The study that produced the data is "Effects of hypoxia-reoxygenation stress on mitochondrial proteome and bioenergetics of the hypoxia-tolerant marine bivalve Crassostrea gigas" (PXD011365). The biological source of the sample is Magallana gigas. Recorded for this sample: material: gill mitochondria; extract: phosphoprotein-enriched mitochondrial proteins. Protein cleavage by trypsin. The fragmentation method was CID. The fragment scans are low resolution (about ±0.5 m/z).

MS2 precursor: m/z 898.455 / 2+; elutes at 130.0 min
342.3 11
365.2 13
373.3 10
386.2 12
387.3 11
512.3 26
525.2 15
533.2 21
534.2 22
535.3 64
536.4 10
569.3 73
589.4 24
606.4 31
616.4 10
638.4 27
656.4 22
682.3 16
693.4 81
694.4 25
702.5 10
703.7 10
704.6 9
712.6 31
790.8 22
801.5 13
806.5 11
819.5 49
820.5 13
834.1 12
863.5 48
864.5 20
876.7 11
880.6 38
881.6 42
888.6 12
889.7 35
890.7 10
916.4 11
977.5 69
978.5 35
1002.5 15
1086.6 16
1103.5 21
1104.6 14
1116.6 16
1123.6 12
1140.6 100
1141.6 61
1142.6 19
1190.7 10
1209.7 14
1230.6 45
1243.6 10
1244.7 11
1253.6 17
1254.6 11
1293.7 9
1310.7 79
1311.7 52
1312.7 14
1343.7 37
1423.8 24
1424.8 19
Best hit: TDGVLGLYNGLSASIC[Carbamidomethyl]R
Estimated probability: 99%
Elemental formula: C76H126N22O26S
Calculated mass: 1794.8934 Da
Intensity explained: 67%
Bond coverage: 10 of 16
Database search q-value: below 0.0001
Order taken from the database: T1-V4, S14-R17
Explained peaks: 373.3 -> b4, 525.2 -> b6-H2O, 535.3 -> y4, 536.4 -> y4+i, 589.4 -> y5-NH3, 606.4 -> y5, 638.4 -> b7-H2O, 656.4 -> b7, 693.4 -> y6, 694.4 -> y6+i, 712.6 -> y13^2, 801.5 -> b8-H2O, 806.5 -> y7, 819.5 -> b8, 820.5 -> b8+i, 863.5 -> y8, 864.5 -> y8+i, 889.7 -> precursor-H2O^2, 916.4 -> b9-NH3, 977.5 -> y9, 978.5 -> y9+i, 1086.6 -> b11-NH3, 1103.5 -> b11, 1104.6 -> b11+i, 1123.6 -> y10-NH3, 1140.6 -> y10, 1141.6 -> y10+i, 1190.7 -> b12, 1243.6 -> b13-H2O, 1244.7 -> b13-NH3, 1253.6 -> y11, 1254.6 -> y11+i, 1293.7 -> y12-NH3, 1310.7 -> y12, 1311.7 -> y12+i, 1423.8 -> y13, 1424.8 -> y13+i